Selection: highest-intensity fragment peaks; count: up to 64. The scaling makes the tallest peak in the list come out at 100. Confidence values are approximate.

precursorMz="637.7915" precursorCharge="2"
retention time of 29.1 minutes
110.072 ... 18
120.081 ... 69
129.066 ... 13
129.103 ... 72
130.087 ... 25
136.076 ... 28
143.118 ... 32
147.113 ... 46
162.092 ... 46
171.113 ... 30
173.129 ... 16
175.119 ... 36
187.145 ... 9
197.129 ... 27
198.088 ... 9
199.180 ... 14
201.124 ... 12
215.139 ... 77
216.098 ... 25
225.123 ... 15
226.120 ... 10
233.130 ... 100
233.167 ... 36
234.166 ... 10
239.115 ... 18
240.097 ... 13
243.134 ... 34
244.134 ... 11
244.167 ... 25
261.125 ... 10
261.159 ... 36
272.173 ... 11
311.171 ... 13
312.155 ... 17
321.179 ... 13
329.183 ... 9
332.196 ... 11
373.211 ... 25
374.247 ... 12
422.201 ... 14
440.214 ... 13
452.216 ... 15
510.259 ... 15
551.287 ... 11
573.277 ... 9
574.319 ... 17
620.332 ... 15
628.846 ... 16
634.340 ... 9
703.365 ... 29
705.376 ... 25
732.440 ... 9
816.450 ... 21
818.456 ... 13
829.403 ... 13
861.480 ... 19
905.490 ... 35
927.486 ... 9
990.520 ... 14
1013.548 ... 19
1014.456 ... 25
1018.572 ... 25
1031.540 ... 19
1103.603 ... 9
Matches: {"(+26)-AYGGAYDVMSSK": "low"}
Precursor neutral mass: 1273.568 Da
Peak annotations: {"y1-H2O": 129.103, "y1-NH3": 130.087, "Y immonium": 136.076, "y1": 147.113, "a2": 233.130, "b2": 261.125, "y3": 321.179, "y4": 452.216, "y5": 551.287, "y10": 1014.456}

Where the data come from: The biological source of the sample is Homo sapiens. Sample conditions: strain: HEK293T; material: cells; treatment: bait: NME4. Digest: trypsin. The peptide ions were fragmented by HCD; the mass spectrometer was Q Exactive HF.